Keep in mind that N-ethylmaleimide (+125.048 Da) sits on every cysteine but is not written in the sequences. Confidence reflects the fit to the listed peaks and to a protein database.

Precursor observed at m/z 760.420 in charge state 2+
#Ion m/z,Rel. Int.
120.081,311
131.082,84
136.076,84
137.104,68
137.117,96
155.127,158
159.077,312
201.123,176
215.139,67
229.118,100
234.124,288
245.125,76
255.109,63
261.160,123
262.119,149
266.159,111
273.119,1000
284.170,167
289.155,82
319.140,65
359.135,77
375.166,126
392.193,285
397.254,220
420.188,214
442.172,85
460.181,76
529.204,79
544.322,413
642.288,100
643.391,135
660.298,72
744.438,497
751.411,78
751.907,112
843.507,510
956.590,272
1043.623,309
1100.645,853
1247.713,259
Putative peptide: TGNFGSLVTVFLEK[Label:13C(6)15N(2)] (confident, 99%)
Modified residues: a heavy SILAC label on K14
Monoisotopic mass: 1518.8173 Da
Cleavages seen: 12 of 13
Taxon: Drosophila melanogaster
Measured neutral mass: 1518.825 Da
Interpreted peaks:
120.081 immonium F
131.082 a2
137.117 y1-18
155.127 y1
159.077 b2
201.123 int(SL)
234.124 int(NF-28)
245.125 a3
255.109 b3-18
261.160 int(FL)
262.119 int(NF)
266.159 y2-18
273.119 b3
284.170 y2
319.140 int(GNF)
392.193 a4
397.254 y3
420.188 b4
460.181 b5-17
544.322 y4
643.391 y5
660.298 b7-17
744.438 y6
751.411 parent-18(2+)
751.907 parent-17(2+)
843.507 y7
956.590 y8
1043.623 y9
1100.645 y10
1247.713 y11

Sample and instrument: This sample is of Drosophila melanogaster origin. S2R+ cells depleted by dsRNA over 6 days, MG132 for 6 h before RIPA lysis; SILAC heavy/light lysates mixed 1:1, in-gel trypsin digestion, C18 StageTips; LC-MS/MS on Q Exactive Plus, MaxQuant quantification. Enzyme: trypsin. Tandem mass spectra were obtained on Q Exactive Plus by means of HCD fragmentation.